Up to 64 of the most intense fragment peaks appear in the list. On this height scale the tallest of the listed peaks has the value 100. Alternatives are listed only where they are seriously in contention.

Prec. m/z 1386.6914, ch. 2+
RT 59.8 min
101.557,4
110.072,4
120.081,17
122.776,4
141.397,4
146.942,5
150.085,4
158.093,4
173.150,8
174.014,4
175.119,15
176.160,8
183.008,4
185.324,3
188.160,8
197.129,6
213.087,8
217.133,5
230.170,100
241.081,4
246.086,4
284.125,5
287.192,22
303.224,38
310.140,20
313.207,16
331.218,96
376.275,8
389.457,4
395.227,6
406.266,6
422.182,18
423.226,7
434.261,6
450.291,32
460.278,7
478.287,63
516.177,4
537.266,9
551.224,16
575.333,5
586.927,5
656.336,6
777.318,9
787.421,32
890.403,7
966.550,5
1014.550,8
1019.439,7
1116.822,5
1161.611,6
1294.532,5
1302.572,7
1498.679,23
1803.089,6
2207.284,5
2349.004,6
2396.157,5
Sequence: [+229.1629]-TFPPDLNFLPVPGEELPEEC[+57.0215]SR
Reliability: very strong, 99%
Formula: C122[13C]4H191N28[15N]O39S
Monoisotopic mass: 2771.3679 Da
Precursor error: +0.1 ppm
Matched intensity: 75%
Cleavages seen: 14 of 21
Protein's organism: Mus musculus
Neutral mass: 2771.368 Da
Order not fixed by the main ion series: P4-D5, L6-N7, P10-V11, P12-E14, P17-E18, C20-S21
Ions assigned: {"120.08": "imm F", "158.09": "y1-NH3", "175.12": "y1", "197.13": "internal-PV", "213.09": "internal-PD", "230.17": "intact tag", "284.13": "internal-PGE", "303.22": "a1", "310.14": "internal-PPD", "331.22": "b1", "422.18": "y3", "423.23": "internal-PPDL", "450.29": "a2", "460.28": "b2-H2O", "478.29": "b2", "516.18": "internal-PEEC[+57.0215]", "537.27": "internal-PPDLN", "551.22": "y4", "575.33": "b3", "777.32": "y6", "787.42": "b5", "890.40": "y7", "1014.55": "b7", "1019.44": "y8", "1161.61": "b8", "1302.57": "y11", "1498.68": "y13"}

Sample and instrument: The sample was sourced from Mus musculus. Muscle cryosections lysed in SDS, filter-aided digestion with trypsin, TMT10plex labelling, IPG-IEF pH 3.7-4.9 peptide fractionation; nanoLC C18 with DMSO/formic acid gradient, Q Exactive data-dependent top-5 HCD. Recorded for this sample: strain: C57BL/6 background; material: tibialis anterior muscle; health: mixed: healthy and Duchenne muscular dystrophy models; multiplexed genotypes: wild type, mdx, mdx52 (3 mice each); fraction: IEF fraction 09. Protease for the digest: trypsin. Fragmentation by HCD; spectra measured on Q Exactive.